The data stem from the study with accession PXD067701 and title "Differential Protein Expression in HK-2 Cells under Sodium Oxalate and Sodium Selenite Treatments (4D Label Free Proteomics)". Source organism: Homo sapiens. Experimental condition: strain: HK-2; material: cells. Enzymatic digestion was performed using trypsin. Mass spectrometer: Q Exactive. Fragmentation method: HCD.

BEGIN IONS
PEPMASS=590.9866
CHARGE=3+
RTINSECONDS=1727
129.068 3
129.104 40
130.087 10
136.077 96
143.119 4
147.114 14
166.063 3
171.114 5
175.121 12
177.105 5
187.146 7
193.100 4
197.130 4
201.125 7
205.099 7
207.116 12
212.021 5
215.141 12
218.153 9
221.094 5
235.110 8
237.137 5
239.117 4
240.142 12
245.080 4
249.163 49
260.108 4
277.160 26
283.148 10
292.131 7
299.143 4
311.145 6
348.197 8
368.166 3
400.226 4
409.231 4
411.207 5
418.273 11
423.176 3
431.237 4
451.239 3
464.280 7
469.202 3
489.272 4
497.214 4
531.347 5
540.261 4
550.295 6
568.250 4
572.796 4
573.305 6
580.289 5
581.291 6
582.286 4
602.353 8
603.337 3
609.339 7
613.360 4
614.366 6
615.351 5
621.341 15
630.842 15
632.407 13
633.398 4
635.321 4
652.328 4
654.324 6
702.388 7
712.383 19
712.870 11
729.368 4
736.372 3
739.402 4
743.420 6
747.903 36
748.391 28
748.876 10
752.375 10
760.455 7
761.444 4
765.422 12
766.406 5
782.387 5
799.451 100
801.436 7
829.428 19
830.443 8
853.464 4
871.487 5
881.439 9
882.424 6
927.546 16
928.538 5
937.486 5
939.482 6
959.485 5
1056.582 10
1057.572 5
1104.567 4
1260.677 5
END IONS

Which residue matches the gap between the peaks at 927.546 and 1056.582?
The gap amounts to 129.036; the matching residue is glutamate (E) at residue mass 129.043.

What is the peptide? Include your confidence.
  IYAYGFEKPSAIQQR [99%]

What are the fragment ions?
y1	175.121
y3	431.237
y5	615.351
y6	702.388
y7	799.451
y7 2+	400.226
y8	927.546
y8 2+	464.280
y9	1056.582
y11	1260.677
y11 2+	630.842
y12 2+	712.383
y13 2+	747.903
y14 2+	829.428
b2	277.160
b3	348.197
a2	249.163
internal GF-CO	177.105
internal YG-CO	193.100
internal GF	205.099
internal YA-CO	207.116
internal YG	221.094
internal YA	235.110
internal AYG	292.131
internal YGF	368.166
imm(Y)	136.077

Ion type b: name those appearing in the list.
b2 and b3.

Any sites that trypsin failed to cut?
Missed sites: 0.